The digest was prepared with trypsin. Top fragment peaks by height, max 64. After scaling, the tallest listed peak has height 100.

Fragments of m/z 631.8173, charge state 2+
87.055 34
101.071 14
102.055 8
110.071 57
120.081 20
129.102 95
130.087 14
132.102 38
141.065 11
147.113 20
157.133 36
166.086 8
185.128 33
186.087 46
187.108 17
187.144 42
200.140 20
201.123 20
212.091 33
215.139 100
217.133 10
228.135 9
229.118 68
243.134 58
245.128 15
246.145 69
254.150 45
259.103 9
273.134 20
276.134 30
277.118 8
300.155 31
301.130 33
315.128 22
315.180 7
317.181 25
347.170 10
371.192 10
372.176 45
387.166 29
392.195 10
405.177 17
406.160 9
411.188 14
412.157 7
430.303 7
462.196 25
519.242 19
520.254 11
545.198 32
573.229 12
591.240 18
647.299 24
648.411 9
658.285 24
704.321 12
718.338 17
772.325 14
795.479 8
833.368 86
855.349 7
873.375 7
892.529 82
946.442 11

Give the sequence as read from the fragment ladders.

From precursor m/z 631.8173 and charge 2+, the neutral mass comes to 1261.620 Da.

y series, C-terminal end first, starting from the mass of water plus a proton (19.018):
y1 132.102: +113.084 = L/I
y2 246.145: +114.043 = N
y3 317.181: +71.036 = A
How far from the last y ion to MH+? 945.45 = an unassigned stretch

Start at 1.007 (a proton) and follow the b series from the N-terminus:
b2 243.134: +242.127 = a gap, perhaps E + L/I, or K + N
b3 372.176: +129.042 = E
b4 519.242: +147.066 = F
b5 647.299: +128.057 = Q
b6 718.338: +71.039 = A
b7 833.368: +115.030 = D
b8 946.442: +113.074 = L/I
MH+ - H2O - last b ion: 298.17 = an unassigned stretch

Partial sequence: [242.127 Da]EFQADLANL. L is written for L/I.

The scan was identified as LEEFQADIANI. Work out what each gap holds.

Gap 242.127 -> LE (242.127)
Peptide mass: 1261.619 Da (calculated).

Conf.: 0.99
Matched peaks: 215.139 a2 | 833.368 b7 | 246.145 y2 | 229.118 y2-NH3 | 243.134 b2 | 372.176 b3 | 132.102 y1 | 87.055 imm N | 300.155 y3-NH3 | 387.166 internal-EFQ-H2O | 462.196 internal-FQAD | 317.181 y3 | 647.299 b5 | 315.128 internal-QAD | 120.081 imm F | 519.242 b4 | 405.177 internal-EFQ | 718.338 b6 | 101.071 imm Q | 946.442 b8 | 347.170 internal-FQA | 371.192 internal-ADIA | 406.160 internal-EEF | 228.135 y2-H2O | 102.055 imm E